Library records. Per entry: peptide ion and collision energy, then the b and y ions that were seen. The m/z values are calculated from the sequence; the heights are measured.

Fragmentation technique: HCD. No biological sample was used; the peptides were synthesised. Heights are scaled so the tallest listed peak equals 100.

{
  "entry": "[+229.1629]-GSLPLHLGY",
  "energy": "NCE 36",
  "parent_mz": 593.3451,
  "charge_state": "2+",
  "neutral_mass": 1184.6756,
  "mz_array": [182.081, 239.103, 374.224, 417.755, 474.297, 487.308, 489.246, 502.808, 584.361, 697.445, 834.503],
  "intensity_array": [2, 2, 3, 22, 3, 26, 3, 3, 9, 100, 3],
  "annotation": ["y1", "y2", "b2", "b6 2+", "b7 2+", "b3", "y4", "b8 2+", "b4", "b5", "b6"]
}

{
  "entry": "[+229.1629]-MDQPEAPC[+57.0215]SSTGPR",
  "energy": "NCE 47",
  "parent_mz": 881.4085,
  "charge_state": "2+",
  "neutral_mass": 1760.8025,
  "mz_array": [175.119, 272.172, 329.193, 361.211, 430.241, 476.238, 517.273, 604.296, 701.349, 764.336, 830.392, 861.388, 901.429, 932.425, 1158.512, 1286.579],
  "intensity_array": [16, 6, 11, 29, 7, 100, 6, 39, 4, 2, 18, 8, 7, 13, 6, 3],
  "annotation": ["y1", "y2", "y3", "b1", "y4", "b2", "y5", "b3", "b4", "y7", "b5", "y8", "b6", "y9", "b8", "y12"]
}

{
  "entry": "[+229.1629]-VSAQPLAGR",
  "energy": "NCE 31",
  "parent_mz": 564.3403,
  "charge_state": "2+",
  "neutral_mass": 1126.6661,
  "mz_array": [175.119, 232.140, 303.178, 329.239, 416.271, 487.308, 513.314, 615.366, 641.373, 712.419, 799.442, 825.503, 896.540, 953.562],
  "intensity_array": [22, 4, 4, 34, 12, 17, 23, 100, 8, 15, 68, 19, 11, 14],
  "annotation": ["y1", "y2", "y3", "b1", "b2", "b3", "y5", "b4", "y6", "b5", "y8", "b6", "b7", "b8"]
}

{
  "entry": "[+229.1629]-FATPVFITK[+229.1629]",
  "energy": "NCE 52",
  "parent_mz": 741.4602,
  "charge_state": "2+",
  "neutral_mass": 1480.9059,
  "mz_array": [376.276, 377.239, 448.276, 477.323, 549.323, 590.407, 646.376, 737.476, 745.445],
  "intensity_array": [18, 100, 57, 18, 26, 4, 1, 3, 4],
  "annotation": ["y1", "b1", "b2", "y2", "b3", "y3", "b4", "y4", "b5"]
}

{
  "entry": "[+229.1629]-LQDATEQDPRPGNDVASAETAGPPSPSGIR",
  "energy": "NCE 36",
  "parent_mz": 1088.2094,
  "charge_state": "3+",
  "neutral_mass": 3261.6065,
  "mz_array": [175.119, 343.254, 471.313, 529.309, 586.340, 657.377, 758.425, 810.447, 867.468, 883.929, 887.467, 938.505, 940.461, 1015.526, 1039.553, 1067.038, 1112.538, 1130.553, 1239.633, 1326.665, 1339.144, 1397.702, 1496.770, 1879.914],
  "intensity_array": [2, 3, 2, 1, 8, 2, 2, 2, 2, 2, 3, 1, 1, 2, 3, 100, 2, 40, 1, 1, 1, 1, 4, 1],
  "annotation": ["y1", "b1", "b2", "y5", "b3", "b4", "b5", "y8", "y9", "b14 2+", "b6", "y10", "y20 2+", "b7", "y11", "y22 2+", "b19 2+", "b8", "y13", "y14", "y27 2+", "y15", "y16", "y20"]
}

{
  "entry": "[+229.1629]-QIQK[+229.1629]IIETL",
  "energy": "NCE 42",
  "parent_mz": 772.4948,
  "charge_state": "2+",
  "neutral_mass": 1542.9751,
  "mz_array": [132.102, 233.150, 358.229, 471.313, 478.818, 535.360, 591.902, 599.371, 656.424, 706.948, 945.618, 956.629, 1069.713, 1073.677, 1186.761],
  "intensity_array": [3, 7, 91, 37, 100, 72, 36, 37, 32, 6, 8, 4, 3, 5, 5],
  "annotation": ["y1", "y2", "b1", "b2", "b4 2+", "b5 2+", "b6 2+", "b3", "b7 2+", "b8 2+", "y6", "b4", "b5", "y7", "y8"]
}

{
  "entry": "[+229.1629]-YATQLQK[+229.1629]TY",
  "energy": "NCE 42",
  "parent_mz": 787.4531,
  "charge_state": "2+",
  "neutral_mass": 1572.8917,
  "mz_array": [393.234, 464.271, 565.318, 640.387, 646.392, 693.377, 768.445, 806.461, 881.529, 934.520, 1009.588, 1110.636, 1181.673],
  "intensity_array": [100, 71, 65, 38, 6, 95, 27, 37, 19, 23, 8, 6, 9],
  "annotation": ["b1", "b2", "b3", "y3", "b7 2+", "b4", "y4", "b5", "y5", "b6", "y6", "y7", "y8"]
}